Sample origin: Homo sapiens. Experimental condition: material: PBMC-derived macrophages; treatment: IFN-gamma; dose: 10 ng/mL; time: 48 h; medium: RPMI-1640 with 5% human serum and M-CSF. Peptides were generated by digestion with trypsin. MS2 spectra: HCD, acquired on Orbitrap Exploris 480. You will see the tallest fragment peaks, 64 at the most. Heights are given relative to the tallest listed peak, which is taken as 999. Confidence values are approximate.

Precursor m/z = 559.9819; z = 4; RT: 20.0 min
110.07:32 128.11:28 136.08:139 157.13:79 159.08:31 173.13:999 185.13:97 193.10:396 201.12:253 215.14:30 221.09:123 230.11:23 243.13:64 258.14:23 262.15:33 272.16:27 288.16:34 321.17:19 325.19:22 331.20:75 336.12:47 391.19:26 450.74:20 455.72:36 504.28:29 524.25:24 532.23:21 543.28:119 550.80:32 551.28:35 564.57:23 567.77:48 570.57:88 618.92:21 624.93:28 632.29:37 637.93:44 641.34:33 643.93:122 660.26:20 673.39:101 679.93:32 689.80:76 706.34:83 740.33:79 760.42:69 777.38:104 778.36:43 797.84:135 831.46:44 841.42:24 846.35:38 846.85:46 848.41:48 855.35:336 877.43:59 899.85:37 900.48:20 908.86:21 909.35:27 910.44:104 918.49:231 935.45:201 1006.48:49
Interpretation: SIGYDDTDESH(+15.99)C(+57.02)AEHIESR
Match confidence: less likely
Peak assignments:
ion	m/z
Imm-H	110.07
Imm-Y	136.08
a2	173.13
b2	201.12
b3	258.14
y2	262.15
y5^2	321.17
int(GYD)	336.12
y3	391.19
y4	504.28
y5	641.34
y7	841.42
y15-H2O^2	899.85
y15^2	908.86
y15^2 iso1	909.35